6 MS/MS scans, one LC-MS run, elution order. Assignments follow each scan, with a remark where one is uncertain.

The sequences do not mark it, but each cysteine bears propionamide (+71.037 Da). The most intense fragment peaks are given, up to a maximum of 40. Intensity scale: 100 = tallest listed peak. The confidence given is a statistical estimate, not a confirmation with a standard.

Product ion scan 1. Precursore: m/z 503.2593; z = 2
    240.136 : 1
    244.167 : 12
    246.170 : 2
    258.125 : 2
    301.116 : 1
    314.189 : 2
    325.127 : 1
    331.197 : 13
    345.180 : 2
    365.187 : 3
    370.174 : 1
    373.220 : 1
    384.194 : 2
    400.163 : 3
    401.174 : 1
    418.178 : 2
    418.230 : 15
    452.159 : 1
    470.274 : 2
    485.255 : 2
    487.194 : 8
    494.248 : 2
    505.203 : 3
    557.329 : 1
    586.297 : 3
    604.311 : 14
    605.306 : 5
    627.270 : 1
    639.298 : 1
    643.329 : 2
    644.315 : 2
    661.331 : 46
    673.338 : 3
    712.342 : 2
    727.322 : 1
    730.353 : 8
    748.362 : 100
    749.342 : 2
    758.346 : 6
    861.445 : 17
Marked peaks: 240.136 -> b3-H2O, 244.167 -> y2, 331.197 -> y3, 345.180 -> b4, 384.194 -> b5-H2O, 418.230 -> y4, 494.248 -> precursor-H2O++, 586.297 -> y5-H2O, 604.311 -> y5, 643.329 -> y6-H2O, 644.315 -> y6-NH3, 661.331 -> y6, 730.353 -> y7-H2O, 748.362 -> y7, 861.445 -> y8
Interpretation: GSLSGWSSPK
Conf.: 99%
Formula: C44H68N12O15
Calculated mass: 1004.4927 Da
Stretches of unproven order: G1-S2, P9-K10

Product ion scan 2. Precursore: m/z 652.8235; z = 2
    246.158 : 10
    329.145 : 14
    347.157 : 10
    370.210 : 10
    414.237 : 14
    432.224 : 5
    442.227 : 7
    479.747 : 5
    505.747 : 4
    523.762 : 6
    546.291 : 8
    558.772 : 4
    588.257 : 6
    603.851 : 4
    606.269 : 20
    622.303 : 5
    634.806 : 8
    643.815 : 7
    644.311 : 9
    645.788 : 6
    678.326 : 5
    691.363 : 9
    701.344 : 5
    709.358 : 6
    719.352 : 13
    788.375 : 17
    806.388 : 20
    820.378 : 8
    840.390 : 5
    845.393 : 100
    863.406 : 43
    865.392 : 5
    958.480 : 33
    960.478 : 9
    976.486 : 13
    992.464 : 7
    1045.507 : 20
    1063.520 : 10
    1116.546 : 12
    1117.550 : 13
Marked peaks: 246.158 -> y2, 329.145 -> b4-H2O, 347.157 -> b4, 432.224 -> y4, 442.227 -> b5-H2O, 479.747 -> y9++, 558.772 -> y11++, 588.257 -> y5-H2O, 606.269 -> y5, 643.815 -> precursor-H2O++, 644.311 -> precursor-NH3++, 701.344 -> y6-H2O, 719.352 -> y6, 788.375 -> y7, 845.393 -> y8, 958.480 -> y9, 1045.507 -> y10, 1116.546 -> y11, 1117.550 -> y11 13C
Interpretation: TSASIGS[-18.0106]LCADAR
Conf.: 80%

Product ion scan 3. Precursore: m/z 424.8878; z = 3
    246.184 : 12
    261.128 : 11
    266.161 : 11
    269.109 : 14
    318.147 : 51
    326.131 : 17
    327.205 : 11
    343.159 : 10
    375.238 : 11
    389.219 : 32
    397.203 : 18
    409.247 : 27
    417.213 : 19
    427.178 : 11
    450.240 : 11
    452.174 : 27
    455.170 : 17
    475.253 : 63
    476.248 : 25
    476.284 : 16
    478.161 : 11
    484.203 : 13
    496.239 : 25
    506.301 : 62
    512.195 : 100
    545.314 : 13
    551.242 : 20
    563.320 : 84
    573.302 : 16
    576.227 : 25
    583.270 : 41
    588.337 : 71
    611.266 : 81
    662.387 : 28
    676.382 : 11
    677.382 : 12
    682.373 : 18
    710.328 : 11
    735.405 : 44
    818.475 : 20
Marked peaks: 246.184 -> y2, 318.147 -> internal GPY, 326.131 -> internal MHG, 409.247 -> y3, 417.213 -> internal VGPY, 427.178 -> a4, 455.170 -> b4, 484.203 -> a5, 506.301 -> y4, 512.195 -> b5, 563.320 -> y5, 583.270 -> a6, 611.266 -> b6, 662.387 -> y6, 710.328 -> b7, 818.475 -> y8
Interpretation: DAMHGVVGPYVK
Conf.: 99%
Formula: C57H89N15O16S
Calculated mass: 1271.6332 Da
Stretches of unproven order: D1-H4, V11-K12

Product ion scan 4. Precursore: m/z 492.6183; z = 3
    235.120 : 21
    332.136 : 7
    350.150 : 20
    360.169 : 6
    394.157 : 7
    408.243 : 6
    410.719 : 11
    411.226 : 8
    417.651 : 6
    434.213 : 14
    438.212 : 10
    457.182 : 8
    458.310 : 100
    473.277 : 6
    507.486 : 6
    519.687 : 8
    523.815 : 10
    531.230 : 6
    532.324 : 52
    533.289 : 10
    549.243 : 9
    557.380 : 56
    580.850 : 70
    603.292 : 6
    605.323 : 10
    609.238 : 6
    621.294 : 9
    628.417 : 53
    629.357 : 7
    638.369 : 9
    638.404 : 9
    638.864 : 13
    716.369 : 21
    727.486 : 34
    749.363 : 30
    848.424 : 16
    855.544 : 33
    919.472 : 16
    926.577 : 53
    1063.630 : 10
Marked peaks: 235.120 -> internal PH, 434.213 -> internal PHAQ, 458.310 -> y4, 523.815 -> y10-NH3++, 532.324 -> y10++, 533.289 -> internal PHAQV, 557.380 -> y5, 580.850 -> y11++, 603.292 -> b6-H2O, 621.294 -> b6, 628.417 -> y6, 629.357 -> y12-H2O++, 638.369 -> y12++, 727.486 -> y7, 749.363 -> b7, 848.424 -> b8, 855.544 -> y8, 919.472 -> b9, 926.577 -> y9, 1063.630 -> y10
Interpretation: SLDPHAQVAVGILR
Conf.: 99%
Formula: C65H110N20O19
Calculated mass: 1474.8256 Da
Stretches of unproven order: S1-L2, G11-R14

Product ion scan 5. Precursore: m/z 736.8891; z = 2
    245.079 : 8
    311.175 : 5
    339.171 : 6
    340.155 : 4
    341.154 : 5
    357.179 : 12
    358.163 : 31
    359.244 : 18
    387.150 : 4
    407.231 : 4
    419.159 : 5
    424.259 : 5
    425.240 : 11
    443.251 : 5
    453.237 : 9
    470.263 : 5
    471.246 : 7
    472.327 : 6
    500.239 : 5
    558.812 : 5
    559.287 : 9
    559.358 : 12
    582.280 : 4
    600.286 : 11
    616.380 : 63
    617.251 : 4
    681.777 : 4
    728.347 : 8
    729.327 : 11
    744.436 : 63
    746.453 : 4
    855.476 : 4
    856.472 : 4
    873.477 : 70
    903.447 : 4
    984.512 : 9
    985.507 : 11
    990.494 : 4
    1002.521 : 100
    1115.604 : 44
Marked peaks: 245.079 -> b2, 340.155 -> b3-H2O, 358.163 -> b3, 359.244 -> y3, 387.150 -> internal EEQ, 443.251 -> a4, 453.237 -> b4-H2O, 471.246 -> b4, 472.327 -> y4, 500.239 -> internal LEEQ, 559.358 -> y5, 582.280 -> b5-H2O, 600.286 -> b5, 616.380 -> y6, 729.327 -> b6, 744.436 -> y7, 855.476 -> y8-H2O, 856.472 -> y8-H2O 13C, 873.477 -> y8, 984.512 -> y9-H2O, 985.507 -> y9-NH3, 1002.521 -> y9, 1115.604 -> y10
Interpretation: EN[+0.9840]LLEEQGSIALR
Conf.: 95%
Formula: C62H105N17O24
Calculated mass: 1471.7518 Da
Stretches of unproven order: E1-N2, A11-R13

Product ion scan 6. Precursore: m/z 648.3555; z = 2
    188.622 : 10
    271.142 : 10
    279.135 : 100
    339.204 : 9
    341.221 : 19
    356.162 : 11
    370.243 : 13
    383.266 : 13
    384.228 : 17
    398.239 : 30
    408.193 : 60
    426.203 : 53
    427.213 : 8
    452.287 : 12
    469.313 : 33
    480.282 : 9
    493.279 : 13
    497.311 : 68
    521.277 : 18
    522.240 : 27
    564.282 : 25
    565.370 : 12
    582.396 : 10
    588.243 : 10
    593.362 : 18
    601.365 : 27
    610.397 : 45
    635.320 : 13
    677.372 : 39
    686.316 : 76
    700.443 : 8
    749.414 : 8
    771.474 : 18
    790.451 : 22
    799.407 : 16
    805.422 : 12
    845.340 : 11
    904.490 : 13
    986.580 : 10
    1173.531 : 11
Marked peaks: 279.135 -> y2, 341.221 -> b3, 383.266 -> internal IIGV, 398.239 -> b4, 408.193 -> y3-H2O, 426.203 -> y3, 469.313 -> a5, 480.282 -> b5-NH3, 497.311 -> b5, 521.277 -> internal IPYF, 582.396 -> a6, 593.362 -> b6-NH3, 610.397 -> b6, 686.316 -> y5, 799.407 -> y6
Interpretation: NIIGVIPYFPY
Conf.: 99%
Formula: C66H94N12O15
Calculated mass: 1294.6962 Da
Stretches of unproven order: N1-I3, P7-Y8, P10-Y11

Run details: Organism: Homo sapiens. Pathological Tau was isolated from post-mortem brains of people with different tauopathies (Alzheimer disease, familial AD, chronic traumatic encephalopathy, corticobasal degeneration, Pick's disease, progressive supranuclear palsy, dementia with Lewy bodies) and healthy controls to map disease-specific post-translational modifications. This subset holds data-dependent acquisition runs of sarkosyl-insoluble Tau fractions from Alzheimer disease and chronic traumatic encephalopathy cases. Sample conditions: material: cerebral cortex; clinical group: Alzheimer disease; extract: sarkosyl-insoluble fraction. Digest: trypsin. Source instrument: timsTOF Pro.